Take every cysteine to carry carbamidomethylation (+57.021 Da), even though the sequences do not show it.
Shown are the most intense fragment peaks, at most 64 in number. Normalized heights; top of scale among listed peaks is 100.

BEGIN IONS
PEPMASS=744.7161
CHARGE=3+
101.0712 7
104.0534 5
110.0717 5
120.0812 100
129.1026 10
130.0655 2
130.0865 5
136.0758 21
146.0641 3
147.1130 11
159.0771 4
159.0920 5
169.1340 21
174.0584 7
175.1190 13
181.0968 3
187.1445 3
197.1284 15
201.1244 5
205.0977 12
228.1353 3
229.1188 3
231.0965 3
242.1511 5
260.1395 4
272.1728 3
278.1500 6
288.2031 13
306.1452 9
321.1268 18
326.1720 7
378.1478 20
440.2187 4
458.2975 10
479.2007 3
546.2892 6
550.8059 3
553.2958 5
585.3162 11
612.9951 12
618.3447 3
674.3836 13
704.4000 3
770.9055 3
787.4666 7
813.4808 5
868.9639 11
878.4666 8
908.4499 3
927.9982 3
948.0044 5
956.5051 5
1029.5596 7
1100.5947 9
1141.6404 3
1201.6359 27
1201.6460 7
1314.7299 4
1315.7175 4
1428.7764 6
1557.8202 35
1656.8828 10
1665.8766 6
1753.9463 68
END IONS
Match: [Acetyl]-MFGTPVENLTANQIKEELR, 0.99
Mods: acetylation on the N-terminus | Theoretical neutral mass: 2231.1256 Da | Mass error: +0.4 ppm | Cleavages seen: 17 of 18 | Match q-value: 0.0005 | Protein's organism: Trypanosoma brucei | Observed mass: 2231.126 Da | Residues the ladder does not order: N12-Q13
Annotation:
* 101.07 = imm(Q)
* 104.05 = imm(M)
* 120.08 = imm(F)
* 146.06 = a1+
* 159.08 = internal GT
* 169.13 = internal PV-CO
* 174.06 = b1+
* 175.12 = y1+
* 197.13 = internal PV
* 201.12 = internal VE-CO
* 205.10 = internal FG
* 228.14 = internal NL
* 229.12 = internal VE
* 242.15 = internal QI
* 288.20 = y2+
* 306.15 = internal FGT
* 321.13 = b2+
* 326.17 = internal PVE
* 378.15 = b3+
* 479.20 = b4+
* 546.29 = y4+
* 550.81 = y9++
* 553.30 = internal PVENL
* 674.38 = y5+
* 770.91 = y13-NH3++
* 787.47 = y6+
* 868.96 = y15-NH3++
* 908.45 = b16++
* 928.00 = y16++
* 948.00 = y17-NH3++
* 956.51 = y17++
* 1029.56 = y8+
* 1100.59 = y9+
* 1201.65 = y10+
* 1314.73 = y11+
* 1428.78 = y12+
* 1557.82 = y13+
* 1656.88 = y14+
* 1753.95 = y15+

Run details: The biological material was derived from Trypanosoma brucei. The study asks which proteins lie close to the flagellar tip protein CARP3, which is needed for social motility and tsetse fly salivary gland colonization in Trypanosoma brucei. BioID streptavidin enrichment; short SDS-PAGE single band, reduction, alkylation, in-gel trypsin digest; nanoLC C18 108 min gradient on Q Exactive, positive mode, top-12 data-dependent HCD. Recorded for this sample: material: cells; time: bloodstream form. Digest: trypsin. Instrument: Q Exactive. Processing: isotope clusters collapsed and converted to charge 1; other peaks left as measured.